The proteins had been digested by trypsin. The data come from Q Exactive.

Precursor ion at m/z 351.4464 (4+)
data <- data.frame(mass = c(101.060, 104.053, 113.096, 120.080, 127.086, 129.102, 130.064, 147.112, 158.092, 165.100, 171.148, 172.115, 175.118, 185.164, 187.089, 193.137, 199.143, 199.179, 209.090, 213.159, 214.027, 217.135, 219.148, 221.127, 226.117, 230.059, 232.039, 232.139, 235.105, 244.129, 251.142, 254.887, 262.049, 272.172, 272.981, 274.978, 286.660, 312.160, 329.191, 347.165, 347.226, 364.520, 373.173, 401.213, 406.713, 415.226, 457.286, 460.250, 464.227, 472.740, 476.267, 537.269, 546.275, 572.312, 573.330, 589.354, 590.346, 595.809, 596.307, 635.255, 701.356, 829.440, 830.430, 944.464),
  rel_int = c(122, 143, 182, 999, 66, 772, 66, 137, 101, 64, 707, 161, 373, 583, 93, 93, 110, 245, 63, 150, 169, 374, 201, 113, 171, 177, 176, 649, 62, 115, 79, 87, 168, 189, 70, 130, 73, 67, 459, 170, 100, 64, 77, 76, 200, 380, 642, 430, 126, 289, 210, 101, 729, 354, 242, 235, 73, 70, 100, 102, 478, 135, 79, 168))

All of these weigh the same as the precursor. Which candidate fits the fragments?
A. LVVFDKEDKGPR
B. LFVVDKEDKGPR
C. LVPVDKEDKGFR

A, which is LVVFDKEDKGPR. Matched b and y ions stand at 14 for A, 12 for B and 3 for C.

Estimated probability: 99%
Interpreted peaks: 120.08 is imm F, 158.09 is y1-NH3, 165.10 is y3++, 171.15 is internal VV-CO, 175.12 is y1, 185.16 is a2, 199.14 is internal VV, 213.16 is b2, 244.13 is internal DK, 272.17 is y2, 286.66 is y5++, 329.19 is y3, 364.52 is y9+++, 406.71 is y7-NH3++, 415.23 is y7++, 457.29 is y4, 464.23 is y8-NH3++, 472.74 is y8++, 537.27 is y9-H2O++, 546.28 is y9++, 572.31 is y5, 595.81 is y10++, 596.31 is y10++ isotope, 701.36 is y6